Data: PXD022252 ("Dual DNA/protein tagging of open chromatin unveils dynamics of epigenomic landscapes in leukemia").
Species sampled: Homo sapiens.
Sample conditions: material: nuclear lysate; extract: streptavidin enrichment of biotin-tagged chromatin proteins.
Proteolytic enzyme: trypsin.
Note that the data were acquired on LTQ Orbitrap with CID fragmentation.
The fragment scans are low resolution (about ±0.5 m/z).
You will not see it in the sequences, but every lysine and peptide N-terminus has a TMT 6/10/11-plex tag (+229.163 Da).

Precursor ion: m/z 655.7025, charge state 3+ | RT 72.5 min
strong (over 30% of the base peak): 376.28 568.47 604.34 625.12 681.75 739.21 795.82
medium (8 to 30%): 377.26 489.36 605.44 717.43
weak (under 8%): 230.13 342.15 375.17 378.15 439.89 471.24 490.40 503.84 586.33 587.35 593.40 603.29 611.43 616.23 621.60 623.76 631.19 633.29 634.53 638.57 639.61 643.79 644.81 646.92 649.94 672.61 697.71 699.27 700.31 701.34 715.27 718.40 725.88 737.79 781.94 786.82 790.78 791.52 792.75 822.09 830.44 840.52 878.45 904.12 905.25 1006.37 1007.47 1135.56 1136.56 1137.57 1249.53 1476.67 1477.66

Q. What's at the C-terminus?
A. That is lysine (K).

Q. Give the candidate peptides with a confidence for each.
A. QLDEYQELLDIK
Certainty: almost certain, 99%

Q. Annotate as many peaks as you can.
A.
y1: 376.28
y2: 489.36
y3: 604.34
y4: 717.43
b4: 715.27
b5: 878.45
b6: 1006.37
b7: 1135.56
b7²⁺: 568.47
b8²⁺: 625.12
b9²⁺: 681.75
b10: 1476.67
b10²⁺: 739.21
b11²⁺: 795.82
y1+i: 377.26
y2+i: 490.40
y3+i: 605.44
y4+i: 718.40
b6+i: 1007.47
b7+i: 1136.56
b10+i: 1477.66

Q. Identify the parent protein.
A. Prelamin-A/C (LMNA, P02545), residues 355 to 366.

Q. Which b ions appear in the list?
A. b4, b5, b6, b7, b8, b9, b10 and b11.